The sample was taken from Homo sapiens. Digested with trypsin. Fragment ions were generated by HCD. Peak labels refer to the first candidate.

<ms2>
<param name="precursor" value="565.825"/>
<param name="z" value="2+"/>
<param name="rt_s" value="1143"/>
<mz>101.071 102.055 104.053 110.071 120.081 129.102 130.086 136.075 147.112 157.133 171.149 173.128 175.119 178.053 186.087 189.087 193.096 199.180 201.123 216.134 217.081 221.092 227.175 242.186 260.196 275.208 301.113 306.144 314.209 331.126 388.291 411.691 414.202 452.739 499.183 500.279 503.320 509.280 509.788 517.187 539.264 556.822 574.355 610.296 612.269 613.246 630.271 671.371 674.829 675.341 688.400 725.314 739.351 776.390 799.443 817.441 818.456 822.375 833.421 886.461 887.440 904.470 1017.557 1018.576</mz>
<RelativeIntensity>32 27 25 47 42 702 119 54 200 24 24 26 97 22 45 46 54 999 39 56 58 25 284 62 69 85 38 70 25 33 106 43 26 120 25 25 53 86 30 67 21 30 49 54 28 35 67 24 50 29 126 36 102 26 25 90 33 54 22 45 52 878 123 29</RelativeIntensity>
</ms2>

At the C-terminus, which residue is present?
Lysine, symbol K.

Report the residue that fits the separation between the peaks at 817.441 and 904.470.
Delta = 87.029; match: serine (S) (residue mass 87.032).

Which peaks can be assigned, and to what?
- 147.112: y1
- 275.208: y2
- 388.291: y3
- 503.320: y4
- 574.355: y5
- 688.400: y6
- 817.441: y7
- 904.470: y8
- 452.739: y8++
- 1017.557: y9
- 509.280: y9++
- 227.175: b2
- 314.209: b3
- 129.102: y1-H2O
- 130.086: y1-NH3
- 671.371: y6-NH3
- 886.461: y8-H2O
- 887.440: y8-NH3
- 500.279: y9-H2O++
- 199.180: a2
- 556.822: p-H2O++
- 173.128: int. LS-CO
- 186.087: int. NA
- 189.087: int. SE-CO
- 201.123: int. LS
- 217.081: int. SE
- 242.186: int. LK
- 301.113: int. NAD
- 331.126: int. SEN
- 102.055: imm(E)

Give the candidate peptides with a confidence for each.
* LLSENADLKK	high

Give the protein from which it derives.
Speriolin-like protein (SPATC1L, Q9H0A9), residues 11 to 20.